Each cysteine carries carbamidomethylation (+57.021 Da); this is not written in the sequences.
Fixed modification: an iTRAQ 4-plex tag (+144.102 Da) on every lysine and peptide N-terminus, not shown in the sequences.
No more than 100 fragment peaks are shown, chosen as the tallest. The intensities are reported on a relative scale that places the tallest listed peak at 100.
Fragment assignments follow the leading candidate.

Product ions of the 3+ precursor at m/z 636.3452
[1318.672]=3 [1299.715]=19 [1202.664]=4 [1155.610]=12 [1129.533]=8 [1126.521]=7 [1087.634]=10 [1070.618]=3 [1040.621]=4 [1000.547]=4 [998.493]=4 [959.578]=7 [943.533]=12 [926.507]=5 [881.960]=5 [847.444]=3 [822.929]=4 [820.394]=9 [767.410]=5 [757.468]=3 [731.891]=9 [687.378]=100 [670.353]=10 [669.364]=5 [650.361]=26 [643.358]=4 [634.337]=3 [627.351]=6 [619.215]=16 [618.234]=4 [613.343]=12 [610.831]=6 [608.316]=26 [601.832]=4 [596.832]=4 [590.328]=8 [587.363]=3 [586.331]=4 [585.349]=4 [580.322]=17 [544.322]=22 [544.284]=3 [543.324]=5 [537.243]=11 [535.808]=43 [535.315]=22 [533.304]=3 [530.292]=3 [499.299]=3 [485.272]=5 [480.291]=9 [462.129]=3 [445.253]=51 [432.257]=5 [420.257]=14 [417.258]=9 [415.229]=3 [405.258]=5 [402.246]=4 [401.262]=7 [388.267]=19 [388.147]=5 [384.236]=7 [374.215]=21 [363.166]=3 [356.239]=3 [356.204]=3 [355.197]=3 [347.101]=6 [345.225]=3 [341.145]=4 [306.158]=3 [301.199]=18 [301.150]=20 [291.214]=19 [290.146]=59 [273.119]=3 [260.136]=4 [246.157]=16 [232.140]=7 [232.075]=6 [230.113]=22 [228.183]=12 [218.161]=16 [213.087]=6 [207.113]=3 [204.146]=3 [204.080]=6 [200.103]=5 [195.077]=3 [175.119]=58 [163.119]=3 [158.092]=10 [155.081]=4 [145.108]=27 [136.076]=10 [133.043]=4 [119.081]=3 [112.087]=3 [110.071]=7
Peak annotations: R-NH3 immonium (112.087), Y immonium (136.076), tag ion (145.108), int(PG) (155.081), y1-NH3 (158.092), y1 (175.119), int(QA) (200.103), int(PD) (213.087), a1 (218.161), b1 (246.157), int(PDQ) (341.145), y3 (345.225), b2-H2O (356.204), int(QAY) (363.166), b2 (374.215), int(QK) (401.262), y4-NH3 (415.229), a3 (417.258), y4 (432.257), b3 (445.253), y8(2+) (480.291), y5 (533.304), y9-H2O(2+) (535.315), y9-NH3(2+) (535.808), y9(2+) (544.322), a4 (580.322), y6 (590.328), y10(2+) (601.832), b4 (608.316), b8(2+) (610.831), int(PDQK) (613.343), y11(2+) (650.361), y7-H2O (669.364), y7-NH3 (670.353), y7 (687.378), y12(2+) (731.891), y13(2+) (767.410), b6 (820.394), y14-NH3(2+) (822.929), y8 (959.578), y9 (1087.634), y10 (1202.664), y11 (1299.715)
Candidate sequences:
  TQAYPDQKPGTSGLR, probability 99%
Mass error: -0.8 ppm
Intensity explained: 60%
Bond coverage: 13 of 14
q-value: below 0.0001
From protein: Phosphoglucomutase-1 (Pgm1, Q9D0F9)
Organism: Mus musculus
Observed mass: 1906.014 Da

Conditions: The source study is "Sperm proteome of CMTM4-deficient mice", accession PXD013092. Species of origin: Mus musculus. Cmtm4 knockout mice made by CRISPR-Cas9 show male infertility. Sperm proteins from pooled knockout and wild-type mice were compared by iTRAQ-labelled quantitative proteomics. Sample details: material: sperm; itraq mix: Cmtm4 knockout and wild type. Digestion enzyme: trypsin. Instrument | Q Exactive.